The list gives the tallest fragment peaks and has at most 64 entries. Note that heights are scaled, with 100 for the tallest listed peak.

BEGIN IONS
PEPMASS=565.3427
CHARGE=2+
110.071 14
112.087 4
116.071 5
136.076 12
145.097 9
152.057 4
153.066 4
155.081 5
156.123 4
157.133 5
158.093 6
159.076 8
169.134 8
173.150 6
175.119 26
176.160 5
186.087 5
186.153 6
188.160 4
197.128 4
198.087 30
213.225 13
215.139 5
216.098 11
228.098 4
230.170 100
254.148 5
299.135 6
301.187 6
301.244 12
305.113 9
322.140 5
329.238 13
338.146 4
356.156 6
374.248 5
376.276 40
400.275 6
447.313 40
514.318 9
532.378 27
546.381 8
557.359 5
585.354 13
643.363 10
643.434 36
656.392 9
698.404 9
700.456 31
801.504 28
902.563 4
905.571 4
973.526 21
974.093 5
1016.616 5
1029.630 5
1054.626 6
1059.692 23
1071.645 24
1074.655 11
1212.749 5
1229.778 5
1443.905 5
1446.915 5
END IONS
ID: GSAITGPVAK[TMT6plex] [99%]
Modifications: a TMT 6/10/11-plex tag on K10 | Elemental formula: C47[13C]4H89N12[15N]O15 | Explained intensity: 42% | Backbone bonds with an ion: 7 of 9 | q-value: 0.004 | Protein: Large ribosomal subunit protein uL14 (RPL23, P62829) | Location: 114-123 | Protein's organism: Homo sapiens | Stretches of unproven order: G1-A3
Peak labels: tag ion = 230.170; y(1) = 376.276; y(2) = 447.313; y(4) = 643.434; y(5) = 700.456; b(3)-18 = 198.087; y(6) = 801.504; b(3) = 216.098; y(3) = 546.381; int GPV = 254.148

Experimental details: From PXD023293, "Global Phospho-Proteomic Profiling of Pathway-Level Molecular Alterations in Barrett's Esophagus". The sample analysed here came from Homo sapiens. Sample conditions: material: esophageal biopsy; multiplexed: Barrett's esophagus, paired adjacent normal and non-Barrett's control biopsies. Digestion was done with trypsin. Spectrometer: Q Exactive HF-X. Peaks come from MaxQuant's processed lists, in which most multiply charged fragments are given as 1+.